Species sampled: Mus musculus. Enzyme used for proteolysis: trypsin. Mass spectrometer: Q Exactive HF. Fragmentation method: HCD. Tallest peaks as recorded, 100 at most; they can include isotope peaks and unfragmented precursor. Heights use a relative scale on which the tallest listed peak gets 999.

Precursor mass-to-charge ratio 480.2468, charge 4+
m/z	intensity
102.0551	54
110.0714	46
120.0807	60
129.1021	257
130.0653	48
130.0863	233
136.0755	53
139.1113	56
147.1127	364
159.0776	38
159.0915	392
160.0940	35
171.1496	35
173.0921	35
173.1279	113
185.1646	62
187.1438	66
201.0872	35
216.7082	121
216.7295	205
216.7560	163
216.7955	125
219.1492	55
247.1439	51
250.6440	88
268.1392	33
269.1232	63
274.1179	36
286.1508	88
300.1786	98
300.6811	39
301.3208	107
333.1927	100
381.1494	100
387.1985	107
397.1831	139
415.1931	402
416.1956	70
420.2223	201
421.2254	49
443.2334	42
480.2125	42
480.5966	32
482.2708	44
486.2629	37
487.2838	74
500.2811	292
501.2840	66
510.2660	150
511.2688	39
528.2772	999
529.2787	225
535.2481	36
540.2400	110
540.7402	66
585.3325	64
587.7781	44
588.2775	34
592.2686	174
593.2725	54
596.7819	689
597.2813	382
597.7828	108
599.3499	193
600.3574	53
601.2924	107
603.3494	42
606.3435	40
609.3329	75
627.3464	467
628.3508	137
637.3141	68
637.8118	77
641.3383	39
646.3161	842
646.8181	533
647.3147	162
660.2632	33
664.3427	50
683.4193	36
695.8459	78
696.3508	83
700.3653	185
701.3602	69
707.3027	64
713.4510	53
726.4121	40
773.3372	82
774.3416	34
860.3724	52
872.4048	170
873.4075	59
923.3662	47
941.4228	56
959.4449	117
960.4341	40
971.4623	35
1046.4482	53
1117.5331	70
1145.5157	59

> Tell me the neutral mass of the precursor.
The neutral mass is 1916.958 Da, from (m/z − 1.00728) × 4.

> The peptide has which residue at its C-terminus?
Lysine, symbol K.

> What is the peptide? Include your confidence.
* ERELVVLRSEN[+0.9840]GDSWK, 99%

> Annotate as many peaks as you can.
147.1127,y1
333.1927,y2
420.2223,y3
535.2481,y4
592.2686,y5
707.3027,y6
923.3662,y8
540.2400,y9^2
596.7819,y10^2
646.3161,y11^2
695.8459,y12^2
286.1508,b2
415.1931,b3
528.2772,b4
627.3464,b5
726.4121,b6
606.3435,b10^2
129.1021,y1-H2O
130.0863,y1-NH3
587.7781,y10-H2O^2
637.3141,y11-H2O^2
637.8118,y11-NH3^2
268.1392,b2-H2O
269.1232,b2-NH3
397.1831,b3-H2O
510.2660,b4-H2O
609.3329,b5-H2O
102.0551,a1
387.1985,a3
500.2811,a4
599.3499,a5
274.1179,internal-SW
486.2629,internal-LRSE
159.0915,immonium W
160.0940,immonium W isotope
416.1956,b3 isotope
421.2254,y3 isotope
501.2840,a4 isotope
511.2688,b4-H2O isotope
529.2787,b4 isotope
540.7402,y9^2 isotope
588.2775,y10-H2O^2 isotope
593.2725,y5 isotope
597.2813,y10^2 isotope
597.7828,y10^2 2nd isotope
600.3574,a5 isotope
628.3508,b5 isotope
646.8181,y11^2 isotope
647.3147,y11^2 2nd isotope
696.3508,y12^2 isotope